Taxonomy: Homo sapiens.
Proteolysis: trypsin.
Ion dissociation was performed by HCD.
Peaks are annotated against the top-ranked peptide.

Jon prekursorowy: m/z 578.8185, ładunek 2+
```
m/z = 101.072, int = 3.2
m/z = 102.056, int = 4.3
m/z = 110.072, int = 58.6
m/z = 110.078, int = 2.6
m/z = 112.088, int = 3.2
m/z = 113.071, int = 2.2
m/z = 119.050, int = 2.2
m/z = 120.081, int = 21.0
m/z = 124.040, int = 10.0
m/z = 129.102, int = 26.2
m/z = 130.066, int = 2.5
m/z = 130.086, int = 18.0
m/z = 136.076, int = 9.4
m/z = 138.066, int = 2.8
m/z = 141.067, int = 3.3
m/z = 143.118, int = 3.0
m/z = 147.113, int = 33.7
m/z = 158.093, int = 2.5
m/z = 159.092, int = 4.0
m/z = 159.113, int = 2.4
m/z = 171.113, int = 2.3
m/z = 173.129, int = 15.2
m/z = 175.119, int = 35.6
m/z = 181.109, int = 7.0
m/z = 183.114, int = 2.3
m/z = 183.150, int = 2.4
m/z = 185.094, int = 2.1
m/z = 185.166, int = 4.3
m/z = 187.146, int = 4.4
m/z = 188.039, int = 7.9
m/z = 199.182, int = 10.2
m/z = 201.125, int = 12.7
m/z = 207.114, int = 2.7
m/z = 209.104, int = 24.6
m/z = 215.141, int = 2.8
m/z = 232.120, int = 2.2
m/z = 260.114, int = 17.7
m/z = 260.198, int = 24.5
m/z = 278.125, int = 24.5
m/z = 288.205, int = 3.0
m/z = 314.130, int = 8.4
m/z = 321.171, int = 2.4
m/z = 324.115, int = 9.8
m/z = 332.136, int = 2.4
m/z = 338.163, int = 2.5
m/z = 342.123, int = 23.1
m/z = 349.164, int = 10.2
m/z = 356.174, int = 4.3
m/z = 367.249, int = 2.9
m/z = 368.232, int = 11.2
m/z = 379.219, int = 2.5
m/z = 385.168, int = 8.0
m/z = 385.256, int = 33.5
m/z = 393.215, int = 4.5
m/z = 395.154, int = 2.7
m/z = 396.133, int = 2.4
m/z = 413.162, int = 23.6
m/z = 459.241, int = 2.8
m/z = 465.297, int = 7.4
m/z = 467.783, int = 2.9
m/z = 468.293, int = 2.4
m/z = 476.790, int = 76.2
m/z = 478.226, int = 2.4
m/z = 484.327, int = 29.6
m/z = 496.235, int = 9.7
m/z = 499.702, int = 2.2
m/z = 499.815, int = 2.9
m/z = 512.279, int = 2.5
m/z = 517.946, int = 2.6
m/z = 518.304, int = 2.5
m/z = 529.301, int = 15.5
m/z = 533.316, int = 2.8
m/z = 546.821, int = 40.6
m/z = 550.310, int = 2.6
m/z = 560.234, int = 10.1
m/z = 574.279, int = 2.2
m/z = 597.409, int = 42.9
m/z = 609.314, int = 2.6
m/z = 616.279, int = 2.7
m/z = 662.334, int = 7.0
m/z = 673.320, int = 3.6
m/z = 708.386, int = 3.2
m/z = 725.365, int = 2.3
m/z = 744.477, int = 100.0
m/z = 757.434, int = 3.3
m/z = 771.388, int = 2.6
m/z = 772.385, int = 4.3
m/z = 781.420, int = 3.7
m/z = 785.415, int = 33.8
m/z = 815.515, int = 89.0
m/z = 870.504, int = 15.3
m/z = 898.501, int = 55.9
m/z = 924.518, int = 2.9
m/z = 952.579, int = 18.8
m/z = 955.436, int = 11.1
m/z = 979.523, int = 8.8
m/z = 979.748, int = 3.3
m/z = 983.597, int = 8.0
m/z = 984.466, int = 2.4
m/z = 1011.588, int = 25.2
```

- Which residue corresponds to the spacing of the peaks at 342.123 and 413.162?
  Peak-to-peak difference 71.039; matches alanine (A), residue mass 71.037.

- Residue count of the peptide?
  10 amino acid residues.

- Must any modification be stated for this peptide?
  Yep: oxidation on M2.

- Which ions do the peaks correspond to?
  y1 +R = 175.119 | y2 +I = 288.205 | y3 +P = 385.256 | y4 +V = 484.327 | y5 +I = 597.409 | y6 +F = 744.477 | y7 +A = 815.515 | y8 +H = 952.579 | y8^2+ = 476.790 | y9^2+ +M(ox) = 550.310 | b3 +GM(ox)H = 342.123 | b4 +A = 413.162 | b5 +F = 560.234 | b6 +I = 673.320 | b7 +V = 772.385 | y1-NH3 = 158.093 | y3-H2O = 367.249 | y3-NH3 = 368.232 | b2-CH4SO = 141.067 | b3-CH4SO = 278.125 | b3-H2O = 324.115 | b4-CH4SO = 349.164 | b4-H2O = 395.154 | b5-CH4SO = 496.235 | b6-CH4SO = 609.314 | b7-CH4SO = 708.386 | a3 = 314.130 | a4 = 385.168 | p-CH4SO^2+ = 546.821 | internal-HA-CO = 181.109 | internal-HA = 209.104 | internal-HAF = 356.174 | immonium H = 110.072 | immonium R-NH3 = 112.088 | immonium F = 120.081

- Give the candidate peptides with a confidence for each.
  1. GM(ox)HAFIVPIR | very high

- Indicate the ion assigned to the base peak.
  The identity of the m/z 744.477 peak is y6: the last 6 residues (FIVPIR), charge 1+.

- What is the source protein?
  Peroxisomal acyl-coenzyme A oxidase 2 (ACOX2, Q99424), residues 216 to 225.

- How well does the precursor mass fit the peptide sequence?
  A theoretical m/z of 578.8184 puts the error at +0.1 ppm.

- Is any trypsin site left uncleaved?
  It has none.